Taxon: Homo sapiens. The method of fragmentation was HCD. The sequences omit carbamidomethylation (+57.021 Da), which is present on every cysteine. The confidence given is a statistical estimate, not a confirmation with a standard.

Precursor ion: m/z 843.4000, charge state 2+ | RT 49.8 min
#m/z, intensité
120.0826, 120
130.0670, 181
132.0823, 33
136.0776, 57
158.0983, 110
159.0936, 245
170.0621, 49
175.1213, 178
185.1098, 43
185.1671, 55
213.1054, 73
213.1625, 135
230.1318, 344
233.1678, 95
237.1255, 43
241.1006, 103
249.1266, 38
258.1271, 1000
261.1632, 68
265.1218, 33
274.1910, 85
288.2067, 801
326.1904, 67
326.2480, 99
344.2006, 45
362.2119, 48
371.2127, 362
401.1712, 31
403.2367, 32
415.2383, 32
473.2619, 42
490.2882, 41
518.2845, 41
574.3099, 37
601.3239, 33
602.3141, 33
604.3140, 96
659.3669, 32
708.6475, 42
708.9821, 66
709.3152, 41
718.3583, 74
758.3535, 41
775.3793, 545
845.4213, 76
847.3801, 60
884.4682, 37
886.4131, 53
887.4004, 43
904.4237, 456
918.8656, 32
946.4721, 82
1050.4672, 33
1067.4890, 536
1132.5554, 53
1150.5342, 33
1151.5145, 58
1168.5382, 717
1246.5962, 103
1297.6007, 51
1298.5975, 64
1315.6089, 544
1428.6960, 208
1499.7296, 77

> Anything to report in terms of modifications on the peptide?
No, none to report.

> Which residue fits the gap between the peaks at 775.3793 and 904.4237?
Taking the difference yields 129.0444, in agreement with glutamate (E), residue mass 129.0426.

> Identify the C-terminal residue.
That is arginine (R).

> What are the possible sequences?
WALFTYEGNSNDIR
Assignment confidence: highly likely, 90%

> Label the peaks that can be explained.
175.1213  y1
288.2067  y2
403.2367  y3
604.3140  y5
718.3583  y6
775.3793  y7
904.4237  y8
1067.4890  y9
1168.5382  y10
1315.6089  y11
1428.6960  y12
1499.7296  y13
258.1271  b2
371.2127  b3
518.2845  b4
758.3535  y7-NH3
886.4131  y8-H2O
887.4004  y8-NH3
1050.4672  y9-NH3
1150.5342  y10-H2O
1297.6007  y11-H2O
601.3239  b5-H2O
230.1318  a2
490.2882  a4
233.1678  internal-LF-CO
237.1255  internal-TY-CO
249.1266  internal-FT
261.1632  internal-LF
265.1218  internal-TY
344.2006  internal-LFT-H2O
362.2119  internal-LFT
120.0826  immonium F
136.0776  immonium Y
159.0936  immonium W
1298.5975  y11-H2O isotope

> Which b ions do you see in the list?
b2, b3 and b4.

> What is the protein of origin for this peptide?
Drebrin-like protein (DBNL, Q9UJU6), residues 28 to 41.

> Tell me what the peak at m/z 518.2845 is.
The identity of the m/z 518.2845 peak is b4: the first 4 residues (WALF), charge 1+.